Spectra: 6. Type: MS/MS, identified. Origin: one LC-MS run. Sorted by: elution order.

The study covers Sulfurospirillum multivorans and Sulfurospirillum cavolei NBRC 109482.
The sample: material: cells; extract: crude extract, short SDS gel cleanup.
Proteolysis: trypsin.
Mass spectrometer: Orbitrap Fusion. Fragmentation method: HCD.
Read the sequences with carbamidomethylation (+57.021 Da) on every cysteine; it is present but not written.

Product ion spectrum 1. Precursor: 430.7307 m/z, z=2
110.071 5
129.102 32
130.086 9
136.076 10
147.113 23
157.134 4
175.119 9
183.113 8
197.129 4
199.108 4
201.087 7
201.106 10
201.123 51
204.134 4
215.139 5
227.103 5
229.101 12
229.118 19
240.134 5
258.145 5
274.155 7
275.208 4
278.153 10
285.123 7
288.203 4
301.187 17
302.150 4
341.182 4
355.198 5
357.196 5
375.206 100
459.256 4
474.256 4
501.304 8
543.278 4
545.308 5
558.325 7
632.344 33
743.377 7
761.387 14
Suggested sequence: VESGIPMK, 0.99
Intensity explained: 71% | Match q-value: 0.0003 | Neutral mass: 859.447 Da
Fragment ions: 375.206 y3, 201.123 a2, 632.344 y6, 129.102 y1-H2O, 147.113 y1, 229.118 b2, 761.387 y7, 229.101 internal PM, 278.153 y2, 201.106 internal PM-CO, 130.086 y1-NH3, 743.377 y7-H2O, 545.308 y5, 357.196 y3-H2O, 240.134 internal SGI-H2O, 258.145 internal SGI, 355.198 internal SGIP

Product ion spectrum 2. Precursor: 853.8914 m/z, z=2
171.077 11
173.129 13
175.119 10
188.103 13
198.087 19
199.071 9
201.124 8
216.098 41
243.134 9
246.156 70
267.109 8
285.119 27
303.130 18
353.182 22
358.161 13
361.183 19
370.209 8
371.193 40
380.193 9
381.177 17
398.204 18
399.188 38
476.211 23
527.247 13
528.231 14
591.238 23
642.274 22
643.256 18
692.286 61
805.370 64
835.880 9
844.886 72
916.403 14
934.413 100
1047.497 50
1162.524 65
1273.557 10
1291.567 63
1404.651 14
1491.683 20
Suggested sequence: QSSIEDIELTDDDAR, 0.99
Intensity explained: 89% | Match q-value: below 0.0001 | Neutral mass: 1705.768 Da
Fragment ions: 934.413 y8, 844.886 parent-H2O^2, 246.156 y2, 1162.524 y10, 805.370 y7, 1291.567 y11, 692.286 y6, 1047.497 y9, 216.098 b2, 399.188 b4-NH3, 285.119 b3-H2O, 591.238 y5, 476.211 y4, 642.274 b6-H2O, 1491.683 y13, 361.183 y3, 198.087 b2-H2O, 303.130 b3, 398.204 b4-H2O, 643.256 b6-NH3, 916.403 y8-H2O, 528.231 b5-NH3, 1404.651 y12, 188.103 a2, 527.247 b5-H2O, 358.161 internal IED, 173.129 internal SI-CO, 175.119 y1, 1273.557 y11-H2O, 199.071 b2-NH3, 243.134 internal IE, 201.124 internal SI

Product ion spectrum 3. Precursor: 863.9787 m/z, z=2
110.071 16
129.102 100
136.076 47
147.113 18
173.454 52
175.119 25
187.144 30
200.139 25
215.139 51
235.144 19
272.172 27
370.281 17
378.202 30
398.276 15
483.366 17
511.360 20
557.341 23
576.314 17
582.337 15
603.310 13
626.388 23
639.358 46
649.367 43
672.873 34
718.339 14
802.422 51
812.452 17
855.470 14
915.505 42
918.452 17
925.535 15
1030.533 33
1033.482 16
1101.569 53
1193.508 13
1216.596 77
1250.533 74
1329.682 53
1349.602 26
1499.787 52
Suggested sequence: KVGLLDADIYGPNVPR, 0.99
Intensity explained: 51% | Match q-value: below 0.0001 | Neutral mass: 1725.943 Da
Fragment ions: 1216.596 y11, 1101.569 y10, 1329.682 y12, 1499.787 y14, 802.422 y7, 136.076 imm Y, 639.358 y6, 915.505 y8, 1030.533 y9, 272.172 y2, 175.119 y1, 626.388 b6, 511.360 b5, 812.452 b8, 370.281 a4, 483.366 a5, 582.337 y5, 925.535 b9, 398.276 b4, 855.470 parent-NH3^2

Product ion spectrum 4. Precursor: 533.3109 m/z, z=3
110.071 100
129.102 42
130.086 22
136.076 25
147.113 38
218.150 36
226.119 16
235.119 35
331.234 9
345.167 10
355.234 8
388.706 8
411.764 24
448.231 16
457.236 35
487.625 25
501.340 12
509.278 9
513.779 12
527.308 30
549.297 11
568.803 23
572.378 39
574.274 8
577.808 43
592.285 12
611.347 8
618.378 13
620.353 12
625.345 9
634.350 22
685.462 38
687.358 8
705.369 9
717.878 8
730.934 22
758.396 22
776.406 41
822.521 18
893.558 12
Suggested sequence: HPQAASIAHLAGLIAK, 0.99
Intensity explained: 93% | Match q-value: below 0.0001 | Neutral mass: 1596.911 Da
Fragment ions: 110.071 imm H, 577.808 b12^2, 129.102 y1-H2O, 776.406 b8, 572.378 y6, 147.113 y1, 685.462 y7, 218.150 y2, 457.236 b9^2, 235.119 b2, 527.308 parent-H2O^3, 487.625 y15^3, 411.764 y8^2, 568.803 b12-H2O^2, 758.396 b8-H2O, 634.350 b13^2, 730.934 y15^2, 130.086 y1-NH3, 822.521 y8, 448.231 b9-H2O^2, 226.119 internal PQ, 618.378 y13^2, 893.558 y9, 513.779 b10^2, 592.285 b6, 501.340 y5, 549.297 b11^2, 345.167 b3-H2O, 331.234 y3, 625.345 b13-H2O^2, 705.369 b7, 388.706 b8^2, 574.274 b6-H2O, 355.234 internal LAGL, 687.358 b7-H2O

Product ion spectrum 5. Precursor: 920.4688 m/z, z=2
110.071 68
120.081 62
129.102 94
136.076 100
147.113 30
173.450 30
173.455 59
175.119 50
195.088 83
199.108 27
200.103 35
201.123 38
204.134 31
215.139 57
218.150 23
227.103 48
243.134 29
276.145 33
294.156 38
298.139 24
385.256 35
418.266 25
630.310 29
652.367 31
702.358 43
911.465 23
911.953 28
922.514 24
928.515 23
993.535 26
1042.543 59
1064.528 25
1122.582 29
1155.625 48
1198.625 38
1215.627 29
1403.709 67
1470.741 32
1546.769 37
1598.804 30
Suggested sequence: HGVSNFFENIFYPIR, 0.90
Intensity explained: 38% | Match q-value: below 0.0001 | Neutral mass: 1838.923 Da
Fragment ions: 136.076 imm Y, 195.088 b2, 110.071 imm H, 120.081 imm F, 175.119 y1, 1198.625 y9, 294.156 b3, 1546.769 y12, 385.256 y3, 276.145 b3-H2O, 911.953 parent-NH3^2, 922.514 y7, 911.465 parent-H2O^2

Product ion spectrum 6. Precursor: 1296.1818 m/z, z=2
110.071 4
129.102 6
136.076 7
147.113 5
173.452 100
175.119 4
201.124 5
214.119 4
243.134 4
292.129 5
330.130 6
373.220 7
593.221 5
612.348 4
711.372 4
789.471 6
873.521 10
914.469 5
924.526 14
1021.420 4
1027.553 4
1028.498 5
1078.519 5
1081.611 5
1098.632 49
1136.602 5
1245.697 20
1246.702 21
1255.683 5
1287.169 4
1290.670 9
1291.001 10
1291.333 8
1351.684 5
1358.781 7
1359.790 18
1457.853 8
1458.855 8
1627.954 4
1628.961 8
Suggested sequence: VDDYQASGGAGLVLFPQPLFDLLR, 0.90
Intensity explained: 40% | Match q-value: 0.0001 | Neutral mass: 2590.349 Da
Fragment ions: 1098.632 y9, 1246.702 y10 M+1, 1245.697 y10, 873.521 y7, 1458.855 y12 M+1, 1457.853 y12, 1628.961 y14 M+1, 136.076 imm Y, 1358.781 y11, 330.130 b3, 1081.611 y9-NH3, 1021.420 b11, 1627.954 y14, 1287.169 parent-H2O^2, 175.119 y1